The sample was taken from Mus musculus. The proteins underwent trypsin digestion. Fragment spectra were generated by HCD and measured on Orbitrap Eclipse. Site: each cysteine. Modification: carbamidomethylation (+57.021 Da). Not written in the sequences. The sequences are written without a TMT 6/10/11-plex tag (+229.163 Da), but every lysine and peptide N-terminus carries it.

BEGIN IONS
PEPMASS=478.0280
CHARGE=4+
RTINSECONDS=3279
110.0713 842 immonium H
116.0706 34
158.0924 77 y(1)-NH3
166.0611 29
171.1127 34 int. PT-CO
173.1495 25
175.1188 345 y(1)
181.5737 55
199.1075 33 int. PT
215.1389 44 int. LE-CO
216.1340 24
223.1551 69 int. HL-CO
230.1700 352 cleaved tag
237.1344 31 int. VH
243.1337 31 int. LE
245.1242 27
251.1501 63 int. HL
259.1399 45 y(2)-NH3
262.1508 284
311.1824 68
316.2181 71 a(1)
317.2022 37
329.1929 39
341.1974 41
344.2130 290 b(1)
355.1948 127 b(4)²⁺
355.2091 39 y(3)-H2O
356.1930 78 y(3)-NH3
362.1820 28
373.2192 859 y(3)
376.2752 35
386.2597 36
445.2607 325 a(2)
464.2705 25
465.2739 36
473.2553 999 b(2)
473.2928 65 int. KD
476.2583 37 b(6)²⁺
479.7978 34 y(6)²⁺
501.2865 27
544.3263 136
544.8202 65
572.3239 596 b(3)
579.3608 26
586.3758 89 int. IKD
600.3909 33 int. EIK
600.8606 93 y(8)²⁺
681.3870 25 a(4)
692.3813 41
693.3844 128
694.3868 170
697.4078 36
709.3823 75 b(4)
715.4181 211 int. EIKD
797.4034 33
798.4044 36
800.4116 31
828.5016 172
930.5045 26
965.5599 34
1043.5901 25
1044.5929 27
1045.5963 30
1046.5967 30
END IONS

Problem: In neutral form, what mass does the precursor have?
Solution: Take the m/z, subtract 1.00728, multiply what remains by 4, and you get 1908.083 Da.

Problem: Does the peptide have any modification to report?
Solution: Negative.

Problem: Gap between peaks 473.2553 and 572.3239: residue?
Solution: Taking the difference yields 99.0686, in agreement with valine (V), residue mass 99.0684.

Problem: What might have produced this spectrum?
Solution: NEVHLEIKDPTR (99%)

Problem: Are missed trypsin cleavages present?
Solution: The peptide has 1, after K8.

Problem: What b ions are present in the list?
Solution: b1, b2, b3, b4 and b6.

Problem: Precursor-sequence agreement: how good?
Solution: Theoretical m/z = 478.0281, thus error = -0.3 ppm.

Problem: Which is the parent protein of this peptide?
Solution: Neuronal cell adhesion molecule (Nrcam, Q810U4), residues 530 to 541.